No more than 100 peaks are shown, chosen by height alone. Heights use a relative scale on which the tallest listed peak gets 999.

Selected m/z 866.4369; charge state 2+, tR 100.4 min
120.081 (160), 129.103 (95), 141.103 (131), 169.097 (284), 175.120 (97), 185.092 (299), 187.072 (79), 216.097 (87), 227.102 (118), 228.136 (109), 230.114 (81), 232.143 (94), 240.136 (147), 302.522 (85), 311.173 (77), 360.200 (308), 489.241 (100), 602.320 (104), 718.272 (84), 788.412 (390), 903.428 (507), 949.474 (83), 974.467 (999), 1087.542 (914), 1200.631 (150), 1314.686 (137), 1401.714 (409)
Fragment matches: 175.12 -> y1, 185.09 -> b2-H2O, 187.07 -> internal AD, 216.10 -> internal QS, 228.14 -> internal NL, 230.11 -> internal TQ, 232.14 -> y2, 360.20 -> y4, 489.24 -> y5, 602.32 -> y6, 788.41 -> y7, 903.43 -> y8, 974.47 -> y9, 1087.54 -> y10, 1200.63 -> y11, 1314.69 -> y12, 1401.71 -> y13
Leading candidate: TTQSNLLADWLEGAGR - secure
Monoisotopic mass: 1730.8588 Da; Error: +0.3 ppm; Share of listed intensity explained: 79%; Cleavages seen: 12 of 15; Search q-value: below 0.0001; Observed mass: 1730.859 Da; Order not fixed by the main ion series: T1-Q3, G13-A14

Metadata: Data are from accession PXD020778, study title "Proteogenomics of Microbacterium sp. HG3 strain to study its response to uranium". The sample is from Microbacterium sp. The sample: strain: HG3. The protease used was trypsin. These spectra were measured on Q Exactive HF.